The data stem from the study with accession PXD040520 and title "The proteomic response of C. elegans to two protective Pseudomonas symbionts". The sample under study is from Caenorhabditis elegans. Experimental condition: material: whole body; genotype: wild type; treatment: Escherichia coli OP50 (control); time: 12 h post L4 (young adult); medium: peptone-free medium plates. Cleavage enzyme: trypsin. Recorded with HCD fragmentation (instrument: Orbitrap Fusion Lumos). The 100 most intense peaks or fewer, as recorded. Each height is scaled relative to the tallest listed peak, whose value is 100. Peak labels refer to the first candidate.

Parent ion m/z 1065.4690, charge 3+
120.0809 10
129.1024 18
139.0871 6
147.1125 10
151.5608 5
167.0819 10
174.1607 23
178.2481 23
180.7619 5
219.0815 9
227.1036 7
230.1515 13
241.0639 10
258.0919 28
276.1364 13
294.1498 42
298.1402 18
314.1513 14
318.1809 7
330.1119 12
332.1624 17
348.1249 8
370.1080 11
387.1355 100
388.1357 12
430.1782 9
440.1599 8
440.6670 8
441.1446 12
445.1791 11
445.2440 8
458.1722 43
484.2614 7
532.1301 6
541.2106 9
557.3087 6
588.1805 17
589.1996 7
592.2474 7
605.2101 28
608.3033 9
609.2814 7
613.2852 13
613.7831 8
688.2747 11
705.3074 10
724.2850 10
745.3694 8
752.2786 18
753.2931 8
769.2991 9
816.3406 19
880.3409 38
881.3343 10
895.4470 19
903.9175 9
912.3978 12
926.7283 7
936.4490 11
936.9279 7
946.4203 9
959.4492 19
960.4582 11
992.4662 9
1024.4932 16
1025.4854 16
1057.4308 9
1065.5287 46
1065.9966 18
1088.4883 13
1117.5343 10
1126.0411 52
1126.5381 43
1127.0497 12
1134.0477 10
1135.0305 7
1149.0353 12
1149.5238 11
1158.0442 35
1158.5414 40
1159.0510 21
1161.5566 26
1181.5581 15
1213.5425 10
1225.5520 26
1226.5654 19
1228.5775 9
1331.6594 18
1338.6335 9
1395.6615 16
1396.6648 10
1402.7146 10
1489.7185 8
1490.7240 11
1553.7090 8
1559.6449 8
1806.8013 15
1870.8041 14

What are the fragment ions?
120.0809 (immonium F), 129.1024 (y1-H2O), 147.1125 (y1), 219.0815 (int AM(+15.99)), 227.1036 (int PE), 230.1515 (y2-CH4SO), 258.0919 (b2), 276.1364 (y2-H2O), 294.1498 (y2), 298.1402 (int PEA), 314.1513 (int PSF-H2O), 318.1809 (int FLG), 330.1119 (int EAM(+15.99)-H2O), 332.1624 (int PSF), 348.1249 (int EAM(+15.99)), 387.1355 (b3), 388.1357 (b3 isotope), 430.1782 (a4), 440.1599 (b4-H2O), 445.1791 (int PEAM(+15.99)), 445.2440 (int PSFL), 458.1722 (b4), 541.2106 (b5-CH4SO), 592.2474 (int PEAM(+15.99)F), 605.2101 (b5), 608.3033 (y5), 613.2852 (y10^2), 613.7831 (y10^2 isotope), 688.2747 (b6-CH4SO), 724.2850 (a6), 752.2786 (b6), 816.3406 (b7-CH4SO), 880.3409 (b7), 959.4492 (y8), 960.4582 (y8 isotope), 992.4662 (y18^2), 1024.4932 (y9-CH4SO), 1088.4883 (y9), 1126.0411 (y21-CH4SO^2), 1126.5381 (y21-CH4SO^2 isotope), 1127.0497 (y21-CH4SO^2 2nd isotope), 1149.0353 (y21-H2O^2), 1158.0442 (y21^2), 1158.5414 (y21^2 isotope), 1159.0510 (y21^2 2nd isotope), 1161.5566 (y10-CH4SO), 1213.5425 (y22-NH3^2), 1225.5520 (y10), 1226.5654 (y10 isotope), 1331.6594 (y12-CH4SO), 1338.6335 (y11), 1395.6615 (y12), 1396.6648 (y12 isotope), 1553.7090 (y14), 1870.8041 (y17)

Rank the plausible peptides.
1. C(+57.02)PEAM(+15.99)FQPSFLGMESAGIHETSYNSIM(+15.99)K (prob. 99%)

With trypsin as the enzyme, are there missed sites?
None.

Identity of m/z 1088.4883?
m/z 1088.4883: y9, the last 9 residues (ETSYNSIMK), charge 1+.

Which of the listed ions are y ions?
y1, y2, y5, y8, y9, y10, y11, y12, y14, y17, y18 and y21.

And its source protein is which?
Actin-1 (act-1, P0DM41), residues 258 to 285.